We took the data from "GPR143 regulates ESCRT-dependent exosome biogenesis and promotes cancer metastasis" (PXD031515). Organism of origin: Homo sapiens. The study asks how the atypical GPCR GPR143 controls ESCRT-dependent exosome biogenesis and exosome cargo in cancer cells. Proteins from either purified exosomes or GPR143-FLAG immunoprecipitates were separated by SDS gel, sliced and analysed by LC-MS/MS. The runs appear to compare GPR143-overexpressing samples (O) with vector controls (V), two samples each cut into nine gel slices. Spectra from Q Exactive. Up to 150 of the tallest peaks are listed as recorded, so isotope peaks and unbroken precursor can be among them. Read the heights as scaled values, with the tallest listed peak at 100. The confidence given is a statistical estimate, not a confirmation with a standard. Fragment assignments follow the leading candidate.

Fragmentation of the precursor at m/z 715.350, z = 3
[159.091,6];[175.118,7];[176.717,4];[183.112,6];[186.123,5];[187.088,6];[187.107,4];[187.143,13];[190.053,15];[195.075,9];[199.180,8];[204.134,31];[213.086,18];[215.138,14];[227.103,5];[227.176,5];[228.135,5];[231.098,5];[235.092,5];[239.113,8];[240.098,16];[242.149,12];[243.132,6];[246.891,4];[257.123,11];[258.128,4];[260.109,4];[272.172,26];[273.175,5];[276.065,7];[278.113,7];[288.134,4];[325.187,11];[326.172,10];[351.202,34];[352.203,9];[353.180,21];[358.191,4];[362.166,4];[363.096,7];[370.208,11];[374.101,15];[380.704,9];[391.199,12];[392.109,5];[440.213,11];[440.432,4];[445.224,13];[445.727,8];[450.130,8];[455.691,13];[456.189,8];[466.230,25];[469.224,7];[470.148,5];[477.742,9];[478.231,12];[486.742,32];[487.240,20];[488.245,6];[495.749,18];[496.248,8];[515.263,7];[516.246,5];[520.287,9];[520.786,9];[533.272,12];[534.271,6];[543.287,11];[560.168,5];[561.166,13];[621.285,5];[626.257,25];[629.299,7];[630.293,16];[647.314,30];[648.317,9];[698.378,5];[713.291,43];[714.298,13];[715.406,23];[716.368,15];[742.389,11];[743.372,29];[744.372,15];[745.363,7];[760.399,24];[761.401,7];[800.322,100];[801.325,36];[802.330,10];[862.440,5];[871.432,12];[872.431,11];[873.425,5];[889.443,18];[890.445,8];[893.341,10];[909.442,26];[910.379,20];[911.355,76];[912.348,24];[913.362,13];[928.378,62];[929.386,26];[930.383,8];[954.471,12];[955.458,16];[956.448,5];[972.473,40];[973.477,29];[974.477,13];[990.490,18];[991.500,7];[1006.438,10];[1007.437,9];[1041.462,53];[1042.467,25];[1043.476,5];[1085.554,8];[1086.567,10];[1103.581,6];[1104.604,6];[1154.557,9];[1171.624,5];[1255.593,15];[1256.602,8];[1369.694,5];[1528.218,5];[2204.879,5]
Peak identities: 204.134 is y2 +GK | 351.202 is y3 +F | 466.230 is y4 +D | 626.257 is y5 +C(+57.02) | 713.291 is y6 +S | 800.322 is y7 +S | 928.378 is y8 +Q | 1041.462 is y9 +L | 1154.557 is y10 +L | 1255.593 is y11 +T | 257.123 is b2 +QQ | 370.208 is b3 +L | 533.272 is b4 +Y | 647.314 is b5 +N | 760.399 is b6 +L | 889.443 is b7 +E | 990.490 is b8 +T | 1103.581 is b9 +L | 186.123 is y2-H2O | 187.107 is y2-NH3 | 910.379 is y8-H2O | 911.355 is y8-NH3 | 455.691 is y8-H2O^2+ | 239.113 is b2-H2O | 240.098 is b2-NH3 | 353.180 is b3-NH3 | 515.263 is b4-H2O | 516.246 is b4-NH3 | 629.299 is b5-H2O | 630.293 is b5-NH3 | 742.389 is b6-H2O | 743.372 is b6-NH3 | 871.432 is b7-H2O | 972.473 is b8-H2O | 1085.554 is b9-H2O | 187.143 is int(TL-CO) | 199.180 is int(LL-CO) | 213.086 is int(ET-H2O) | 215.138 is int(TL) | 227.176 is int(LL) | 228.135 is int(NL) | 231.098 is int(ET) | 242.149 is int(QL) | 243.132 is int(LE) | 276.065 is int(C(+57.02)D) | 278.113 is int(YN) | 363.096 is int(SC(+57.02)D) | 391.199 is int(LYN) | 450.130 is int(SSC(+57.02)D) | 258.128 is b2 isotope | 352.203 is y3 isotope | 456.189 is y8-H2O^2+ isotope | 534.271 is b4 isotope | 648.317 is b5 isotope | 714.298 is y6 isotope | 744.372 is b6-NH3 isotope | 745.363 is b6-NH3 2nd isotope | 761.401 is b6 isotope | 801.325 is y7 isotope | 802.330 is y7 2nd isotope | 872.431 is b7-H2O isotope | 873.425 is b7-H2O 2nd isotope | 890.445 is b7 isotope | 912.348 is y8-NH3 isotope | 913.362 is y8-NH3 2nd isotope | 929.386 is y8 isotope | 930.383 is y8 2nd isotope | 973.477 is b8-H2O isotope | 974.477 is b8-H2O 2nd isotope | 991.500 is b8 isotope | 1042.467 is y9 isotope | 1043.476 is y9 2nd isotope | 1086.567 is b9-H2O isotope | 1256.602 is y11 isotope
Candidate sequences:
  QQLYNLETLLQSSC(+57.02)DFGK - confident, 99%
Molecular formula: C93H146N24O32S | Theoretical neutral mass: 2143.0256 Da | Matched intensity: 71% | Bonds covered: 15 of 17 | Measured neutral mass: 2143.028 Da